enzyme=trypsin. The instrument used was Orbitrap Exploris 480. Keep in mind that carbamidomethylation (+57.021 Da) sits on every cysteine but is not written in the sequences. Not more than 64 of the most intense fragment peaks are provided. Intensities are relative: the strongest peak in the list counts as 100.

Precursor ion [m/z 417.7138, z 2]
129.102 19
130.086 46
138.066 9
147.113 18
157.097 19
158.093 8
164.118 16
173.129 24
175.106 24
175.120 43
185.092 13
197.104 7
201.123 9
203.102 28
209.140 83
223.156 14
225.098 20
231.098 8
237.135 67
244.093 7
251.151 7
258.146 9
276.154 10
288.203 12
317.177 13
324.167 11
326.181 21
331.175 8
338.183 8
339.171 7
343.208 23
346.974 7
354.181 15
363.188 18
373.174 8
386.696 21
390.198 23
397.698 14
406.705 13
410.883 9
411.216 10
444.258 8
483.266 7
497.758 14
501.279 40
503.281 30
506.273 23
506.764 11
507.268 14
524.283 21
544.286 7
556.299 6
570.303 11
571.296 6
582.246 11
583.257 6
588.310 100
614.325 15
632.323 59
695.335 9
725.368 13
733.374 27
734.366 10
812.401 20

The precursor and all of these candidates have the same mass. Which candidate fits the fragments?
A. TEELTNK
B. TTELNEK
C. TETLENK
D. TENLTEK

Final answer: B, TTELNEK.

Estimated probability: 99%
Labelled peaks: 147.113 (y1 +K) | 276.154 (y2 +E) | 390.198 (y3 +N) | 503.281 (y4 +L) | 632.323 (y5 +E) | 733.374 (y6 +T) | 203.102 (b2 +TT) | 129.102 (y1-H2O) | 130.086 (y1-NH3) | 258.146 (y2-H2O) | 373.174 (y3-NH3) | 185.092 (b2-H2O) | 175.106 (a2)